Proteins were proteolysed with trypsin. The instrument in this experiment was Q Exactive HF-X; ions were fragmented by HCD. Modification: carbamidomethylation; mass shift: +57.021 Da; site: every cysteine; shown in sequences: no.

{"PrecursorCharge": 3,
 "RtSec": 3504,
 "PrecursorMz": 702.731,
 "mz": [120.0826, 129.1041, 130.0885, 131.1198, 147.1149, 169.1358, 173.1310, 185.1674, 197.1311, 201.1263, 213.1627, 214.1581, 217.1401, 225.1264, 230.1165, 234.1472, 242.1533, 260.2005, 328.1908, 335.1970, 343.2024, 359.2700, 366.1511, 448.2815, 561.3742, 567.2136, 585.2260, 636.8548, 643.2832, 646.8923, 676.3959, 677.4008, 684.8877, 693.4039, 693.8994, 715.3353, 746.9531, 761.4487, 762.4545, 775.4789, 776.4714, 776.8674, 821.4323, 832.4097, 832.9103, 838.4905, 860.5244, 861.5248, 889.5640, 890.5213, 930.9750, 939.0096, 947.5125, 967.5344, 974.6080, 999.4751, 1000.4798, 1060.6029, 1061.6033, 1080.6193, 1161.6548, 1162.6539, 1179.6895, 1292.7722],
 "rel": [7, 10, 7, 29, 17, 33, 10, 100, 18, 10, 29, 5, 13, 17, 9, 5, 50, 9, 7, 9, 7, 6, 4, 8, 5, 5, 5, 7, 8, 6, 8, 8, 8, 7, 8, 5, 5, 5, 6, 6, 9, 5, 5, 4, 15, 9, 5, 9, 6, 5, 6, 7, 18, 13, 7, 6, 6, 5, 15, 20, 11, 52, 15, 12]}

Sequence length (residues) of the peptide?
Peptide length = 19 residues.

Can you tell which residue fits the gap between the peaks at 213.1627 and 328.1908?
Gap 115.0281: aspartate (D), residue mass 115.0269.

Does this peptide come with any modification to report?
No modifications to list.

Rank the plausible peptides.
LVDNGDTVLVIEHNLDVIK (99%)

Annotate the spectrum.
129.10,y1-H2O
130.09,y1-NH3
147.11,y1
173.13,TV-CO internal
185.17,a2
201.13,TV internal
213.16,b2
260.20,y2
328.19,b3
359.27,y3
646.89,y11^2
715.34,b7
746.95,y13^2
838.49,y7
947.51,y17^2
967.53,y8
1080.62,y9
1162.65,y10-NH3
1179.69,y10
1292.77,y11
Further peaks fit a co-eluting peptide: LQTGDIVDILTSK, 2+, precursor 701.90. Ions: y2 234.15, b2 242.15, y3 335.20, b3 343.20, y4 448.28, y6 676.40, y10 1060.60, y11 1161.65